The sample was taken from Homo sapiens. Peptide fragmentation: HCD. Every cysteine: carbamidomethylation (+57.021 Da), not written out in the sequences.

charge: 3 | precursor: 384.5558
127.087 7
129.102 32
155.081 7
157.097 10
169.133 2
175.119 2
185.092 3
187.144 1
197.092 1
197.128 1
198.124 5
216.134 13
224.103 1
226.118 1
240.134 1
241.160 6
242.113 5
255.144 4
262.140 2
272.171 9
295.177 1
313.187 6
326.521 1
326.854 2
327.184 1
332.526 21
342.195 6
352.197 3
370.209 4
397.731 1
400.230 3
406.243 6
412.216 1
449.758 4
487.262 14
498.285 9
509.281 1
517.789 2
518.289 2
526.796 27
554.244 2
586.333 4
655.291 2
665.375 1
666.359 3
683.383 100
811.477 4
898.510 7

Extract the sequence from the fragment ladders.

The 3+ precursor ion, m/z 384.5558, has neutral mass 1150.646 Da.

y series, reading in from the C-terminus, initial value water plus a proton (19.018):
y1 175.119: +156.101 = R
y2 272.171: +97.052 = P
y3 400.230: +128.059 = Q
y4 487.262: +87.032 = S
y5 586.333: +99.071 = V
y6 683.383: +97.050 = P
y7 811.477: +128.094 = K
y8 898.510: +87.033 = S
From the last y ion to the intact peptide (MH+): 253.14 = a gap that could be P + R

So far the sequence reads (253.14 Da)SKPVSQPR, with masses in place of the unread parts.

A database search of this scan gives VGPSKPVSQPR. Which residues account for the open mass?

253.14: VGP, 253.143 by calculation
Its calculated mass is 1150.646 Da, and the precursor gives 1150.646.

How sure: confident
Assignments: y6 683.383; a2 129.102; y10^2+ 526.796; y9^3+ 332.526; y4 487.262; int SK 216.134; b2 157.097; y9^2+ 498.285; y2 272.171; int GP-CO 127.087; int GP 155.081; y8 898.510; int PSK 313.187; y7^2+ 406.243; y6^2+ 342.195; int GPS 242.113; int QP-CO 198.124; y5 586.333; y8^2+ 449.758; y7 811.477; y2-NH3 255.144; int GPSK 370.209; y3 400.230; int PS 185.092; y6-NH3 666.359; y10-H2O^2+ iso1 518.289; int PV-CO 169.133; y10-H2O^2+ 517.789; y1 175.119; int GPS-H2O 224.103; int PV 197.128; int QP 226.118; y6-H2O 665.375; int PSK-H2O 295.177; y7-NH3^2+ 397.731; int PVSQ 412.216